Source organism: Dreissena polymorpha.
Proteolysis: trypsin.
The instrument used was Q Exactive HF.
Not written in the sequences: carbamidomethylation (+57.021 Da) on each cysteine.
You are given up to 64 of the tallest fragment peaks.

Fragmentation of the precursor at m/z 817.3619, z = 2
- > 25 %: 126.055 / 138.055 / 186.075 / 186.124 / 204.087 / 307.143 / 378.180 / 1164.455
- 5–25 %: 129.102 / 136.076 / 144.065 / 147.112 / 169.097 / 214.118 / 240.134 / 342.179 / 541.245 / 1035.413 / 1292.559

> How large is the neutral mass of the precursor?
1632.709 Da = 2 × (m/z − 1.00728).

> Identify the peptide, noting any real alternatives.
{"NVQKEDESYYACK": "high"}

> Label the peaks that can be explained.
m/z 186.12: a2
m/z 307.14: y2
m/z 1164.46: y9
m/z 378.18: y3
m/z 129.10: y1-H2O
m/z 136.08: imm Y
m/z 1292.56: y10
m/z 147.11: y1
m/z 214.12: b2
m/z 541.25: y4
m/z 1035.41: y8
m/z 342.18: b3

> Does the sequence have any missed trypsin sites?
Missed sites: 1, after K4.

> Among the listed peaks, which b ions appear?
b2 and b3.

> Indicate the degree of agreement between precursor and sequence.
+0.2 ppm, based on a calculated m/z of 817.3618.